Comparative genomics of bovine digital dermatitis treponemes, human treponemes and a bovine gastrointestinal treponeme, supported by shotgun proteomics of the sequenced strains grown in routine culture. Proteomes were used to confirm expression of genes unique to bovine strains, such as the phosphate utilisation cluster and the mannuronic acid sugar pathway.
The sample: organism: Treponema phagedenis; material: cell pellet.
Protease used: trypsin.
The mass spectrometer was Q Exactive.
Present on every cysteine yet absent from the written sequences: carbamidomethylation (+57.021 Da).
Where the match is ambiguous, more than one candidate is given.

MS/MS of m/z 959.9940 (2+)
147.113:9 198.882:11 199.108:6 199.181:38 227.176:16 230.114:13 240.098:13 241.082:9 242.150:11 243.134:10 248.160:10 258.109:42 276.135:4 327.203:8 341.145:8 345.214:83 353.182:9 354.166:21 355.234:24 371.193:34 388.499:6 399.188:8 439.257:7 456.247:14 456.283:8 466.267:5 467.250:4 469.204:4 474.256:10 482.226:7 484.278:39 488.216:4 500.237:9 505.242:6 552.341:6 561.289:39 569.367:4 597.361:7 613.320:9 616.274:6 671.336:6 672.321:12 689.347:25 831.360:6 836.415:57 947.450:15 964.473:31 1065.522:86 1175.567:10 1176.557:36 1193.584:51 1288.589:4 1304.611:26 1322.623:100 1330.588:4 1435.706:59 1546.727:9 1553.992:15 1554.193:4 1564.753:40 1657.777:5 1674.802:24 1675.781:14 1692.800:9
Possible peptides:
1. LIQELEQTQFQSEPTK (confident, 99%)
Modified residues: none; Chemical formula: C84H135N21O30; Theoretical neutral mass: 1917.9684 Da; Precursor mass error: +2.6 ppm; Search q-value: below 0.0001
Annotation:
m/z 147.113: y1
m/z 199.108: int(PT)
m/z 199.181: a2
m/z 227.176: b2
m/z 230.114: int(QT)
m/z 240.098: int(QE-18)
m/z 242.150: int(IQ)
m/z 243.134: int(EL)
m/z 248.160: y2
m/z 258.109: int(QE)
m/z 276.135: int(QF)
m/z 327.203: y3-18
m/z 345.214: y3
m/z 353.182: int(IQE-18)
m/z 355.234: b3
m/z 371.193: int(IQE)
m/z 456.247: y4-18
m/z 456.283: a4
m/z 466.267: b4-18
m/z 467.250: b4-17
m/z 474.256: y4
m/z 484.278: b4
m/z 500.237: int(QELE)
m/z 505.242: int(QTQF)
m/z 561.289: y5
m/z 569.367: a5
m/z 597.361: b5
m/z 671.336: y6-18
m/z 672.321: y6-17
m/z 689.347: y6
m/z 836.415: y7
m/z 947.450: y8-17
m/z 964.473: y8
m/z 1065.522: y9
m/z 1175.567: y10-18
m/z 1176.557: y10-17
m/z 1193.584: y10
m/z 1304.611: y11-18
m/z 1322.623: y11
m/z 1435.706: y12
m/z 1546.727: y13-18
m/z 1564.753: y13
m/z 1674.802: y14-18
m/z 1675.781: y14-17
m/z 1692.800: y14